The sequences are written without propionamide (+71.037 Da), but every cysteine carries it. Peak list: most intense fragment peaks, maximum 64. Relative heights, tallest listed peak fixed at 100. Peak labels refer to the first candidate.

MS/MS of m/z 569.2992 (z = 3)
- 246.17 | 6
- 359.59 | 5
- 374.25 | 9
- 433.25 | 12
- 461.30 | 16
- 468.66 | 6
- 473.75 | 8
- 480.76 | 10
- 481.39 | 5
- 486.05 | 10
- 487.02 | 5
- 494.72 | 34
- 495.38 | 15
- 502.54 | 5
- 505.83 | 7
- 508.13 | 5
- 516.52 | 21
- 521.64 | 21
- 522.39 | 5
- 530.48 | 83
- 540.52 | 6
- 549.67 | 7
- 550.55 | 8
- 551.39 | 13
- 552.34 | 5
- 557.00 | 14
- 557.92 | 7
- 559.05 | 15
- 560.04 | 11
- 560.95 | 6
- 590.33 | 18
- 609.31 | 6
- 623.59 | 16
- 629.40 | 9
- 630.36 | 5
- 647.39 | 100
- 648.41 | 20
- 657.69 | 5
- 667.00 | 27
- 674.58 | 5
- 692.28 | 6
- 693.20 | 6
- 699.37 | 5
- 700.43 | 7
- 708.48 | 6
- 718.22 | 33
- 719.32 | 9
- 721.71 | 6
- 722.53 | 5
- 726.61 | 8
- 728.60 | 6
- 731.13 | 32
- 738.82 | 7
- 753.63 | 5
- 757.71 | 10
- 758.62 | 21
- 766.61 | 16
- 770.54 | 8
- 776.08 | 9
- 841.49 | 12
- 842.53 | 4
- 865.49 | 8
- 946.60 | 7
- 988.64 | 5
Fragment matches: y6 at 647.39, b10²⁺ at 530.48, b9²⁺ at 494.72, y7 at 718.22, b14²⁺ at 731.13, b13²⁺ at 667.00, y6+i at 648.41, y5 at 590.33, b12²⁺ at 623.59, b15²⁺ at 766.61, y4 at 461.30, b11²⁺ at 559.05, b8 at 841.49, y8²⁺ at 433.25, b9-H2O²⁺ at 486.05, y3 at 374.25, y7+i at 719.32, y6-H2O at 629.40, b7 at 770.54, y8 at 865.49, y7-H2O at 700.43, y2 at 246.17, y9²⁺ at 468.66, b6 at 699.37, b9 at 988.64, y13²⁺ at 674.58, b8+i at 842.53
Plausible peptides:
1. TEKNLLAAFAGESQAR, 99%
Mods: none; Formula: C73H120N22O25; Monoisotopic mass: 1704.8795 Da; Precursor error: -2.2 ppm; Bond coverage: 11 of 15; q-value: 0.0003

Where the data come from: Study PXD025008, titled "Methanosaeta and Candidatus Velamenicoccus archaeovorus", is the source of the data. Recorded for this sample: run type: fraction series; organism: Methanosaeta and Candidatus Velamenicoccus archaeovorus (enrichment culture); material: cells; medium: methanogenic medium with limonene as carbon source; extract: 10 000 S pellet (10kS cells); fraction: gel slice 10. Digestion: trypsin. Setup: LTQ Orbitrap Velos, CID. The fragment scans are low resolution (about ±0.5 m/z).